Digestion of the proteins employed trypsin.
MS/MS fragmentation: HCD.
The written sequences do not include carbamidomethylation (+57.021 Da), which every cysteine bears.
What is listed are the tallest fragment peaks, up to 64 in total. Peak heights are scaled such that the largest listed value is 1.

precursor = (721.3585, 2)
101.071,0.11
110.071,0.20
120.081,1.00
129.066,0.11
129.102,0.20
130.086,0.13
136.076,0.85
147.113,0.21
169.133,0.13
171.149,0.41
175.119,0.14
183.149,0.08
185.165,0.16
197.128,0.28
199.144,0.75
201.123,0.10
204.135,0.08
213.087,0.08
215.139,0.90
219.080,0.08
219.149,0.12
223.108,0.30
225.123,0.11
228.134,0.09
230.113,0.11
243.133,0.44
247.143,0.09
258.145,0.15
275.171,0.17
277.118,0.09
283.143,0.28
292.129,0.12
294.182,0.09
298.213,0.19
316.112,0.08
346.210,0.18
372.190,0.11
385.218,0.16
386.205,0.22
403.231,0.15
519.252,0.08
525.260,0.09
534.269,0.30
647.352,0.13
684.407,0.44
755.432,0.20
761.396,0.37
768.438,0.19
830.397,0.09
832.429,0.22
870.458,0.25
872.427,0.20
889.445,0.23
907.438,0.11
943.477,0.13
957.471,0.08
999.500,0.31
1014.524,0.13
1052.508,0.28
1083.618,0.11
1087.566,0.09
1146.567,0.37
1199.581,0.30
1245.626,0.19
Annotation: 147.11 = y1 | 275.17 = y2 | 403.23 = y3 | 534.27 = y4 | 647.35 = y5 | 761.40 = y6 | 889.45 = y7 | 1052.51 = y8 | 1199.58 = y9 | 243.13 = b2 | 129.10 = y1-H2O | 130.09 = y1-NH3 | 258.15 = y2-NH3 | 385.22 = y3-H2O | 386.21 = y3-NH3 | 872.43 = y7-NH3 | 225.12 = b2-H2O | 372.19 = b3-H2O | 215.14 = a2 | 228.13 = internal-NL | 292.13 = internal-YQ | 519.25 = internal-YQNL | 101.07 = immonium Q | 120.08 = immonium F | 136.08 = immonium Y
Sequence: EIFYQNLMQQK
Certainty: 99%
Close rivals: none
PTMs: none; Molecular formula: C65H100N16O19S; Calculated monoisotopic mass: 1440.7071 Da; Error: -3.3 ppm; Cleavages seen: 9 of 10; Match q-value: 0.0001